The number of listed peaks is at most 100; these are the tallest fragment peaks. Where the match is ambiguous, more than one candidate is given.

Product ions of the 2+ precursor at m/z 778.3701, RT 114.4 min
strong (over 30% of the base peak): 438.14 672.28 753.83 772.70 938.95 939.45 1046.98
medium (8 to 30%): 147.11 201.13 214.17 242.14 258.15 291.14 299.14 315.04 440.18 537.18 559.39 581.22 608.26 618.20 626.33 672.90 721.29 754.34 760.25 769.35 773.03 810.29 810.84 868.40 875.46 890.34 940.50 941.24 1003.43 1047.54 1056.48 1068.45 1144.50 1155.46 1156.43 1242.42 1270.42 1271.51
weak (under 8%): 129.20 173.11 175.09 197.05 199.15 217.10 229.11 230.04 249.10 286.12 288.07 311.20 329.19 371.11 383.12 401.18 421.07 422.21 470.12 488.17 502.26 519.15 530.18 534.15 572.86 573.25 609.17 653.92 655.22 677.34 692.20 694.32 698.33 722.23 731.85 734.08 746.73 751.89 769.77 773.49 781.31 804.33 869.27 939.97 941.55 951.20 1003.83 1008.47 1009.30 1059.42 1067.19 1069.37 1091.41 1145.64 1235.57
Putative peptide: GDLDSEAM[Oxidation]IAVFGSK
How sure: 98%
Modified residues: oxidation on M8; Precursor error: +1.3 ppm; Share of listed intensity explained: 30%; Backbone bonds with an ion: 12 of 14; Measured neutral mass: 1554.726 Da
Fragment annotation:
147.11  y1
291.14  y3
438.14  y4
537.18  y5
608.26  y6
721.29  y7
868.40  y8
939.45  y9
1068.45  y10
1155.46  y11
1270.42  y12
173.11  b2
286.12  b3
401.18  b4
488.17  b5
217.10  y2-NH3
421.07  y4-NH3
519.15  y5-H2O
383.12  b4-H2O
470.12  b5-H2O
258.15  a3
769.35  prec-H2O^2
609.17  y6 M+1
722.23  y7 M+1
869.27  y8 M+1
1069.37  y10 M+1
1156.43  y11 M+1
1271.51  y12 M+1

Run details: Sample source (organism): Mus musculus. Proteolytic enzyme: trypsin. Acquired on Orbitrap Fusion Lumos with HCD. Expect fragment mass errors of up to 0.5 m/z.